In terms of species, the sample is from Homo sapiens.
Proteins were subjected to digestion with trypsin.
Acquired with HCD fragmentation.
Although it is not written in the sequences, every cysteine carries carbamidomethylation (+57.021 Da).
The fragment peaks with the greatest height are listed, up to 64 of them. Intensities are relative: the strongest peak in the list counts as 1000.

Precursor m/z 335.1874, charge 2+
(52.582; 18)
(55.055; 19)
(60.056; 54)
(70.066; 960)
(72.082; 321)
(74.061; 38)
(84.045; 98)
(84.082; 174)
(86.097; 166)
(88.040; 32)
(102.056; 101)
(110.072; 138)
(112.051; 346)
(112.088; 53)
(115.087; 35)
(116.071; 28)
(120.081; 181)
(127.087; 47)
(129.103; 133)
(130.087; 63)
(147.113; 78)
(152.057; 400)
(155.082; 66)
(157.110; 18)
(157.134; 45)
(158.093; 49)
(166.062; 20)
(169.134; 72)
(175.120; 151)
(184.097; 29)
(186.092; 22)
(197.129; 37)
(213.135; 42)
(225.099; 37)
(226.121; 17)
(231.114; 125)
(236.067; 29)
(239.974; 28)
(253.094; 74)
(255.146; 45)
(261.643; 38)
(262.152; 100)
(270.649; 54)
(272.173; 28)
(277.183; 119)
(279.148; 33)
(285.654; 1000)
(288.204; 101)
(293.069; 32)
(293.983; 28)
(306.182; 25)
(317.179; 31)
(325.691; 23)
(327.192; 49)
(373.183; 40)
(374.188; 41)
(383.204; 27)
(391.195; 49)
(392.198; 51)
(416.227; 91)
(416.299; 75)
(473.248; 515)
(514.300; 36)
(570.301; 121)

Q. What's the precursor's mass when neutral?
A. 668.360 Da, which is the difference m/z − 1.00728 multiplied by 2.

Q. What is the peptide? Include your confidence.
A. VPGGSPR (0.95)

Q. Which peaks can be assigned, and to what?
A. 285.654 is y6²⁺, 70.066 is imm P, 473.248 is y5, 72.082 is imm V, 175.120 is y1, 570.301 is y6, 416.227 is y4, 169.134 is a2, 155.082 is int(PG), 112.088 is imm R-NH3, 158.093 is y1-NH3, 127.087 is int(PG-CO), 255.146 is y2-NH3, 197.129 is b2, 272.173 is y2, 157.110 is y1-H2O